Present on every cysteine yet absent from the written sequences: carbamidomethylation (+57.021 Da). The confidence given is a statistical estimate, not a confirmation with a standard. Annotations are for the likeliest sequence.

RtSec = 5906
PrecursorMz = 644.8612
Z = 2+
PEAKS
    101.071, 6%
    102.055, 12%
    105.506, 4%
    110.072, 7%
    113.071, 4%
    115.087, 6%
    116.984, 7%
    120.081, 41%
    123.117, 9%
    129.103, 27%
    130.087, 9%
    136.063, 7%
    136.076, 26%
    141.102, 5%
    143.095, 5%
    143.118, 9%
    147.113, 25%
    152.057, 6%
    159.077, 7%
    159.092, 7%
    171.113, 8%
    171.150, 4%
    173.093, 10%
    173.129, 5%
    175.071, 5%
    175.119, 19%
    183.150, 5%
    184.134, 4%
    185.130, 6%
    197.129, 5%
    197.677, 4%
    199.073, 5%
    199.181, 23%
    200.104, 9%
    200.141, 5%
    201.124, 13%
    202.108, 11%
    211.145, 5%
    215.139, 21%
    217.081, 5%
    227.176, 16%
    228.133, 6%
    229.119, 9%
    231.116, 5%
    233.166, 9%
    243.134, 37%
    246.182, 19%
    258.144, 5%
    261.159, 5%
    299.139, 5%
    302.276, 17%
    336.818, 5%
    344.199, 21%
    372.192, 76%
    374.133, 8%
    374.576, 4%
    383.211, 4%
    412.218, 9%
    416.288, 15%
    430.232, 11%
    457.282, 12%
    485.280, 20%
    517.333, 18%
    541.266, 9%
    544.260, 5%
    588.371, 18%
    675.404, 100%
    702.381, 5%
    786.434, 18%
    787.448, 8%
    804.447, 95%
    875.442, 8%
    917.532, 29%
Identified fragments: Imm-Q at 101.071, Imm-E at 102.055, Imm-F at 120.081, y1-H2O at 129.103, y1-NH3 at 130.087, internal GL-CO at 143.118, y1 at 147.113, internal SA at 159.077, internal GL at 171.113, internal AT at 173.093, internal ES-H2O at 199.073, internal LL-CO at 199.181, internal LE-CO at 215.139, internal ES at 217.081, internal LL at 227.176, a2 at 231.116, internal FL-CO at 233.166, internal LE at 243.134, y2 at 246.182, internal FL at 261.159, a3 at 344.199, b3 at 372.192, y4 at 416.288, a4 at 457.282, b4 at 485.280, y5 at 517.333, y6 at 588.371, y7 at 675.404, y8-H2O at 786.434, y8 at 804.447, y9 at 917.532
Call: (-17.03)-QFLLESATGLVK, secure
Elemental formula: C60H97N13O18
Calculated monoisotopic mass: 1287.7075 Da
Matched intensity: 70%
Bond coverage: 8 of 11
Protein: Uncharacterized protein (Esi_0082_0051, D8LTI9)
Position in protein: 251-262
Species: Ectocarpus siliculosus

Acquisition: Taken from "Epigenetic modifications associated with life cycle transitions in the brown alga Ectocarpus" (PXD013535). The sample derives from Ectocarpus siliculosus. Sample conditions: strain: Ec32; material: histones from isolated nuclei; extract: acid-extracted histones, SDS-PAGE gel band, protease digest. The proteins had been digested by trypsin. These are HCD spectra acquired on Q Exactive HF-X.